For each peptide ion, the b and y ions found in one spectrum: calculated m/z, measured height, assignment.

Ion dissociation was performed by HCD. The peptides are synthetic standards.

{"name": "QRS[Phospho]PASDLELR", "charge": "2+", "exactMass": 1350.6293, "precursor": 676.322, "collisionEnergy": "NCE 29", "peaks": [[175.119, 18, "y1"], [285.167, 10, "b2"], [288.203, 60, "y2"], [417.246, 4, "y3"], [452.165, 15, "b3"], [530.330, 51, "y4"], [645.357, 9, "y5"], [732.389, 15, "y6"], [803.426, 3, "y7"], [822.314, 3, "b7"], [900.479, 100, "y8"], [1064.441, 6, "b9"], [1067.477, 12, "y9"], [1177.525, 3, "b10"]]}

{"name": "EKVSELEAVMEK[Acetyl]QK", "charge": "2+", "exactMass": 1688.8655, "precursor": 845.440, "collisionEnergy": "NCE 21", "peaks": [[258.145, 18, "b2"], [275.171, 16, "y2"], [357.213, 62, "b3"], [445.277, 32, "y3"], [573.288, 18, "b5"], [574.320, 31, "y4"], [686.372, 33, "b6"], [705.360, 100, "y5"], [772.387, 16, "b13^2"], [804.428, 57, "y6"], [815.415, 41, "b7"], [875.466, 64, "y7"], [886.452, 18, "b8"], [985.520, 52, "b9"], [1004.508, 86, "y8"], [1116.561, 38, "b10"], [1117.592, 69, "y9"], [1245.603, 16, "b11"], [1246.635, 35, "y10"], [1333.667, 90, "y11"], [1415.709, 14, "b12"], [1432.735, 63, "y12"]]}

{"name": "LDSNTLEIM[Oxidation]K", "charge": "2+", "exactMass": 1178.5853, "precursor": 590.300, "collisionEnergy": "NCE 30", "peaks": [[147.113, 26, "y1"], [229.118, 100, "b2"], [294.148, 52, "y2"], [316.150, 14, "b3"], [407.232, 47, "y3"], [430.193, 3, "b4"], [531.241, 8, "b5"], [536.275, 54, "y4"], [649.359, 48, "y5"], [750.407, 54, "y6"], [773.368, 3, "b7"], [864.450, 26, "y7"], [951.482, 91, "y8"], [1066.509, 56, "y9"]]}

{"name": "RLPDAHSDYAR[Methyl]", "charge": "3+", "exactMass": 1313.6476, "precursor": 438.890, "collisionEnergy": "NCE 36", "peaks": [[189.135, 23, "y1"], [260.172, 3, "y2"], [270.192, 9, "b2"], [345.688, 4, "b6^2"], [381.680, 10, "y6^2"], [389.204, 1, "b7^2"], [423.235, 30, "y3"], [446.717, 4, "b8^2"], [482.272, 100, "b4"], [538.262, 14, "y4"], [553.309, 39, "b5"], [625.294, 52, "y5"], [762.353, 3, "y6"]]}

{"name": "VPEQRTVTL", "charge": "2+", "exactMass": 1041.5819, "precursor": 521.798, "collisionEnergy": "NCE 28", "peaks": [[132.102, 2, "y1"], [197.128, 3, "b2"], [233.150, 11, "y2"], [326.171, 1, "b3"], [356.193, 4, "b6^2"], [405.727, 4, "b7^2"], [456.251, 6, "b8^2"], [472.264, 100, "y8^2"], [589.367, 2, "y5"], [711.378, 5, "b6"], [717.425, 6, "y6"], [810.447, 6, "b7"], [846.468, 13, "y7"], [911.495, 1, "b8"], [943.521, 12, "y8"]]}

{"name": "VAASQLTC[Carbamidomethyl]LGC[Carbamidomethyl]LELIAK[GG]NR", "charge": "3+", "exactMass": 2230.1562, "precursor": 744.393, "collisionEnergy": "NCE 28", "peaks": [[171.113, 38, "b2"], [175.119, 14, "y1"], [242.150, 20, "b3"], [289.162, 18, "y2"], [329.182, 9, "b4"], [358.214, 12, "y5^2"], [414.756, 5, "y6^2"], [457.241, 12, "b5"], [531.300, 32, "y3"], [570.325, 11, "b6"], [602.337, 100, "y4"], [715.421, 80, "y5"], [780.903, 7, "y12^2"], [828.505, 44, "y6"], [831.427, 29, "y13^2"], [887.969, 20, "y14^2"], [944.487, 17, "b9"], [957.548, 39, "y7"], [995.514, 13, "y16^2"], [1001.508, 20, "b10"], [1031.033, 14, "y17^2"], [1161.539, 16, "b11"], [1230.662, 10, "y9"], [1287.684, 15, "y10"], [1403.666, 14, "b13"]]}